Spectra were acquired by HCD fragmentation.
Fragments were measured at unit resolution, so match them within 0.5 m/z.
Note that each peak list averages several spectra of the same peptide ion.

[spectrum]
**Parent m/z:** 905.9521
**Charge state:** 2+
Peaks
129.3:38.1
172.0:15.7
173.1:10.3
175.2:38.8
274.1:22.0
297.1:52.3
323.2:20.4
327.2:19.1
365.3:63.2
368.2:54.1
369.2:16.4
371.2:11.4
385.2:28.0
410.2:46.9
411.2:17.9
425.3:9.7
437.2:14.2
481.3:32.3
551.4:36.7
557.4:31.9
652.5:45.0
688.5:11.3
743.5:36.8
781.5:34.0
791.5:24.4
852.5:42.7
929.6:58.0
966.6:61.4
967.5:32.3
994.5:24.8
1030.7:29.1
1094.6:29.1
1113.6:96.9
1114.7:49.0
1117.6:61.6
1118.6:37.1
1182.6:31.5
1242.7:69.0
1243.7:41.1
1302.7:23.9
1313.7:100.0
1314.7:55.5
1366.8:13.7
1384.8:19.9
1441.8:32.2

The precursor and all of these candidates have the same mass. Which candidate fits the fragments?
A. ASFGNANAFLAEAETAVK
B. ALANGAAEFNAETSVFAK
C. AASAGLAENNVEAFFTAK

Option B: ALANGAAEFNAETSVFAK.

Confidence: 99%
Assigned peaks: {"365.3": "y3", "410.2": "b5-NH3", "411.2": "b5-NH3 M+1", "481.3": "b6-NH3", "551.4": "y5", "557.4": "y10++", "652.5": "y6", "781.5": "y7", "852.5": "y8", "966.6": "y9", "967.5": "y9 M+1", "1030.7": "b11", "1113.6": "y10", "1114.7": "y10 M+1", "1242.7": "y11", "1243.7": "y11 M+1", "1313.7": "y12", "1314.7": "y12 M+1", "1366.8": "y13-H2O", "1384.8": "y13", "1441.8": "y14"}